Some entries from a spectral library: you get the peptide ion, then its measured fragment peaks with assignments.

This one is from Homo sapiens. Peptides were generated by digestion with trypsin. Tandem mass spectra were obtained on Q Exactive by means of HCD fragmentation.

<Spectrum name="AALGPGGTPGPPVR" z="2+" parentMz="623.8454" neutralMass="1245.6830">
<peaks>
  <p mass="115.086" y="31" ion="a2"/>
  <p mass="127.086" y="28" ion="internal GP-CO"/>
  <p mass="143.081" y="25" ion="b2"/>
  <p mass="155.081" y="42" ion="internal GP"/>
  <p mass="175.118" y="25" ion="y1"/>
  <p mass="211.143" y="12"/>
  <p mass="212.103" y="22" ion="internal GPG"/>
  <p mass="225.822" y="9"/>
  <p mass="225.854" y="10"/>
  <p mass="229.128" y="8"/>
  <p mass="242.149" y="13" ion="internal ALG"/>
  <p mass="252.133" y="10" ion="internal PGP"/>
  <p mass="256.164" y="16" ion="b3"/>
  <p mass="269.124" y="9" ion="internal GPGG"/>
  <p mass="270.144" y="8"/>
  <p mass="285.191" y="9" ion="a4"/>
  <p mass="295.140" y="14"/>
  <p mass="311.685" y="9"/>
  <p mass="313.149" y="15" ion="internal PGGT"/>
  <p mass="313.188" y="30" ion="b4"/>
  <p mass="352.159" y="20"/>
  <p mass="370.173" y="8"/>
  <p mass="408.261" y="8"/>
  <p mass="451.266" y="20" ion="y4-NH3"/>
  <p mass="458.751" y="12" ion="y10-H2O++"/>
  <p mass="467.757" y="81" ion="y10++"/>
  <p mass="487.264" y="21" ion="y11-H2O++"/>
  <p mass="496.267" y="86" ion="y11++"/>
  <p mass="525.314" y="15" ion="y5"/>
  <p mass="543.802" y="11" ion="y12-H2O++"/>
  <p mass="552.809" y="48" ion="y12++"/>
  <p mass="605.338" y="16" ion="y6-NH3"/>
  <p mass="607.323" y="9" ion="b8-H2O"/>
  <p mass="614.842" y="49" ion="precursor-H2O++"/>
  <p mass="723.413" y="17" ion="y7"/>
  <p mass="780.433" y="30" ion="y8"/>
  <p mass="837.453" y="46" ion="y9"/>
  <p mass="934.507" y="100" ion="y10"/>
  <p mass="991.527" y="76" ion="y11"/>
  <p mass="1104.617" y="9" ion="y12"/>
</peaks>
</Spectrum>
Assignment confidence: 99%

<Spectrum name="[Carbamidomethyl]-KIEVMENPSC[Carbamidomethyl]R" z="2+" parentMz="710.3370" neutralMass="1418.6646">
<peaks>
  <p mass="110.071" y="8"/>
  <p mass="120.080" y="5"/>
  <p mass="129.102" y="37"/>
  <p mass="130.086" y="7"/>
  <p mass="131.117" y="10"/>
  <p mass="133.043" y="6" ion="imm. C(cam)"/>
  <p mass="141.102" y="100"/>
  <p mass="147.112" y="10"/>
  <p mass="158.092" y="5" ion="y1-NH3"/>
  <p mass="169.096" y="5"/>
  <p mass="175.118" y="17" ion="y1"/>
  <p mass="186.123" y="9" ion="b1"/>
  <p mass="197.164" y="17"/>
  <p mass="225.832" y="7"/>
  <p mass="271.212" y="9" ion="a2"/>
  <p mass="274.122" y="5"/>
  <p mass="276.064" y="10"/>
  <p mass="282.180" y="6" ion="b2-NH3"/>
  <p mass="318.121" y="6" ion="y2-NH3"/>
  <p mass="389.146" y="12"/>
  <p mass="399.152" y="7"/>
  <p mass="427.147" y="6"/>
  <p mass="428.250" y="6" ion="b3"/>
  <p mass="459.288" y="11"/>
  <p mass="502.205" y="9" ion="y4-NH3"/>
  <p mass="519.232" y="17" ion="y4"/>
  <p mass="616.248" y="8" ion="y5-NH3"/>
  <p mass="633.273" y="12" ion="y5"/>
  <p mass="656.847" y="5"/>
  <p mass="700.820" y="6"/>
  <p mass="701.325" y="9" ion="precursor-H2O++"/>
  <p mass="702.318" y="6"/>
  <p mass="744.313" y="6" ion="y6-H2O"/>
  <p mass="762.319" y="8" ion="y6"/>
  <p mass="893.357" y="18" ion="y7"/>
  <p mass="992.424" y="16" ion="y8"/>
  <p mass="1121.466" y="28" ion="y9"/>
  <p mass="1144.657" y="5"/>
  <p mass="1234.562" y="7"/>
  <p mass="1235.550" y="5"/>
</peaks>
</Spectrum>
Assignment confidence: 85%

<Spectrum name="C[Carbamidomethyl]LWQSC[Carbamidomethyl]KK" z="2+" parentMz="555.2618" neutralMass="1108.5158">
<peaks>
  <p mass="110.071" y="9"/>
  <p mass="116.016" y="7"/>
  <p mass="119.081" y="9"/>
  <p mass="129.102" y="61" ion="y1-H2O"/>
  <p mass="130.086" y="10" ion="y1-NH3"/>
  <p mass="133.043" y="42" ion="a1"/>
  <p mass="136.075" y="8"/>
  <p mass="142.122" y="9"/>
  <p mass="147.112" y="13" ion="y1"/>
  <p mass="155.118" y="10"/>
  <p mass="159.091" y="29" ion="imm. W"/>
  <p mass="161.037" y="10"/>
  <p mass="175.118" y="8"/>
  <p mass="187.143" y="16"/>
  <p mass="201.104" y="7"/>
  <p mass="204.133" y="7"/>
  <p mass="215.138" y="10"/>
  <p mass="229.098" y="10"/>
  <p mass="240.159" y="7"/>
  <p mass="241.081" y="6"/>
  <p mass="246.126" y="100" ion="a2"/>
  <p mass="248.070" y="6" ion="internal SC[Carbamidomethyl]"/>
  <p mass="262.084" y="6"/>
  <p mass="274.121" y="18" ion="b2"/>
  <p mass="275.207" y="7" ion="y2"/>
  <p mass="289.132" y="7" ion="internal C[Carbamidomethyl]K"/>
  <p mass="379.206" y="6"/>
  <p mass="460.200" y="7" ion="b3"/>
  <p mass="510.251" y="6"/>
  <p mass="522.269" y="20" ion="y4"/>
  <p mass="546.751" y="8" ion="precursor-NH3++"/>
  <p mass="547.909" y="10"/>
  <p mass="548.237" y="9"/>
  <p mass="633.301" y="10" ion="y5-NH3"/>
  <p mass="643.278" y="8"/>
  <p mass="650.324" y="12" ion="y5"/>
  <p mass="722.794" y="11"/>
  <p mass="723.296" y="42"/>
  <p mass="773.818" y="22"/>
  <p mass="836.405" y="36" ion="y6"/>
</peaks>
</Spectrum>
Assignment confidence: 99%

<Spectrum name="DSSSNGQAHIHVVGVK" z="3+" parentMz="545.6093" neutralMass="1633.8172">
<peaks>
  <p mass="110.071" y="59" ion="imm. H"/>
  <p mass="115.050" y="14"/>
  <p mass="129.066" y="14"/>
  <p mass="129.102" y="33" ion="y1-H2O"/>
  <p mass="130.049" y="35"/>
  <p mass="130.086" y="28" ion="y1-NH3"/>
  <p mass="147.076" y="15"/>
  <p mass="147.112" y="35" ion="y1"/>
  <p mass="157.060" y="26"/>
  <p mass="175.071" y="100" ion="a2"/>
  <p mass="185.055" y="28" ion="b2-H2O"/>
  <p mass="203.065" y="55" ion="b2"/>
  <p mass="225.838" y="8"/>
  <p mass="244.093" y="7"/>
  <p mass="251.149" y="9" ion="internal HI"/>
  <p mass="254.077" y="10"/>
  <p mass="272.087" y="28" ion="b3-H2O"/>
  <p mass="303.202" y="21" ion="y3"/>
  <p mass="402.270" y="18" ion="y4"/>
  <p mass="472.255" y="16"/>
  <p mass="478.256" y="16" ion="y14+++"/>
  <p mass="480.292" y="8" ion="y9++"/>
  <p mass="507.268" y="13" ion="y15+++"/>
  <p mass="527.929" y="9"/>
  <p mass="533.602" y="26"/>
  <p mass="533.937" y="32"/>
  <p mass="535.817" y="9"/>
  <p mass="539.606" y="33" ion="precursor-H2O+++"/>
  <p mass="539.938" y="44" ion="precursor-NH3+++"/>
  <p mass="547.262" y="22"/>
  <p mass="572.831" y="34" ion="y11++"/>
  <p mass="629.852" y="32" ion="y12++"/>
  <p mass="638.396" y="17" ion="y6"/>
  <p mass="644.342" y="10"/>
  <p mass="673.368" y="54" ion="y13++"/>
  <p mass="708.368" y="11" ion="y14-NH3++"/>
  <p mass="716.883" y="95" ion="y14++"/>
  <p mass="751.479" y="10" ion="y7"/>
  <p mass="797.341" y="8"/>
  <p mass="888.538" y="10" ion="y8"/>
</peaks>
</Spectrum>
Assignment confidence: 99%